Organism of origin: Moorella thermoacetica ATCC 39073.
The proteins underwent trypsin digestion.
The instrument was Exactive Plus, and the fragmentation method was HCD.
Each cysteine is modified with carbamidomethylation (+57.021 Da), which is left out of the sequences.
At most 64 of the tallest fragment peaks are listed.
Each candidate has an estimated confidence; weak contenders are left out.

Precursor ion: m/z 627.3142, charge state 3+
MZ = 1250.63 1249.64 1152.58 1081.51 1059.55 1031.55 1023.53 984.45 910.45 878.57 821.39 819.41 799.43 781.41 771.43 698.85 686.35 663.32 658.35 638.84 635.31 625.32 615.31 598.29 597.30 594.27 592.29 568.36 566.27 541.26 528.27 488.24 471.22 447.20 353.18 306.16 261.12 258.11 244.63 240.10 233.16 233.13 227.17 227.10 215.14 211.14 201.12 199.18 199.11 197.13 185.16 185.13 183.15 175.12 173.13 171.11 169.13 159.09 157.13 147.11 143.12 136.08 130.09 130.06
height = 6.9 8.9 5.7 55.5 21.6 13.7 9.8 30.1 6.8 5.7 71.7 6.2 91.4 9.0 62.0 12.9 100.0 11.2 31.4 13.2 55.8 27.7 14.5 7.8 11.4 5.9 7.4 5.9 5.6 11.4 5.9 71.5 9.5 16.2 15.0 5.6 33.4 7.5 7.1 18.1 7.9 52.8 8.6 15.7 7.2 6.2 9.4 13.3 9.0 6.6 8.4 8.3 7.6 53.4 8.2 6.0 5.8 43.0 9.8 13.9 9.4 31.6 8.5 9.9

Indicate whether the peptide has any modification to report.
None to report.

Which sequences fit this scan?
1) RIEESAIPYWFPTDR (near certain)

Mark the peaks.
- 136.08: immonium Y
- 157.13: internal AI-CO
- 159.09: immonium W
- 171.11: internal PT-CO
- 175.12: y1
- 183.15: internal IP-CO
- 185.13: internal AI
- 199.11: internal PT
- 211.14: internal IP
- 233.13: internal PY-CO
- 244.63: y4²⁺
- 261.12: internal PY
- 447.20: internal PYW
- 471.22: y4-NH3
- 488.24: y4
- 528.27: b4
- 541.26: y8²⁺
- 594.27: internal PYWF
- 597.30: b5-H2O
- 615.31: b5
- 635.31: y5
- 658.35: a6
- 686.35: b6
- 771.43: a7
- 799.43: b7
- 821.39: y6
- 984.45: y7
- 1031.55: a9
- 1059.55: b9
- 1081.51: y8

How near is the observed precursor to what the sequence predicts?
Calc. m/z 627.3161, error -3.0 ppm.